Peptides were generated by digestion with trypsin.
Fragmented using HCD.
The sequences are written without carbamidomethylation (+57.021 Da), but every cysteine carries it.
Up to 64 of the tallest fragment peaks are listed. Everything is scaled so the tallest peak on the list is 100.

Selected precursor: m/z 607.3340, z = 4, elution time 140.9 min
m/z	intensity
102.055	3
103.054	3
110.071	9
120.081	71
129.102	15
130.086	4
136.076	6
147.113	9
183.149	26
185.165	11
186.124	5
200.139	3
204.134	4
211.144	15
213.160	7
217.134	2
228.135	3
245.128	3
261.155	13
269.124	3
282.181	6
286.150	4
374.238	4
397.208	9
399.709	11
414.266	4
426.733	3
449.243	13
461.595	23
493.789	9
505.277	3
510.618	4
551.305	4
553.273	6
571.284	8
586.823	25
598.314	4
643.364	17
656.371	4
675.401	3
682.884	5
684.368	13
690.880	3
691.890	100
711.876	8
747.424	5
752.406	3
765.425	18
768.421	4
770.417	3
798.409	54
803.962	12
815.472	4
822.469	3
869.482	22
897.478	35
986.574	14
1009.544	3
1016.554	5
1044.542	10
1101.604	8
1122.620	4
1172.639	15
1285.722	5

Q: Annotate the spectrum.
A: a1 at 102.055 | Imm-F at 120.081 | y1-H2O at 129.102 | y1-NH3 at 130.086 | y1 at 147.113 | int. PL-CO at 183.149 | y2-H2O at 186.124 | int. LN-CO at 200.139 | y2 at 204.134 | int. PL at 211.144 | int. FP-CO at 217.134 | int. LN at 228.135 | int. FP at 245.128 | y3 at 261.155 | b2-NH3 at 269.124 | int. PLA at 282.181 | b2 at 286.150 | y4 at 374.238 | int. PLAD at 397.208 | b7++ at 399.709 | b8++ at 449.243 | y14+++ at 461.595 | y10++ at 493.789 | y15+++ at 510.618 | y11++ at 551.305 | b5-H2O at 553.273 | b5 at 571.284 | y12++ at 586.823 | y13++ at 643.364 | a6 at 656.371 | y14-H2O++ at 682.884 | b6 at 684.368 | y14++ at 691.890 | b13-H2O++ at 711.876 | y15++ at 765.425 | a7 at 770.417 | b7 at 798.409 | a8 at 869.482 | b8 at 897.478 | y10 at 986.574 | a9 at 1016.554 | b9 at 1044.542 | y11 at 1101.604 | y12 at 1172.639 | y13 at 1285.722

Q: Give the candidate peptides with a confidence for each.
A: ERPTSLNVFPLADGTVRAQIGGK
P(correct): 98%
Not ruled out: n/a

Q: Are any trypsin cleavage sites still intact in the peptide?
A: Missed sites: 1, after R17.

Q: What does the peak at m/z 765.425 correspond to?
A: mz=765.425; ion=y15++; description=the last 15 residues (FPLADGTVRAQIGGK), charge 2+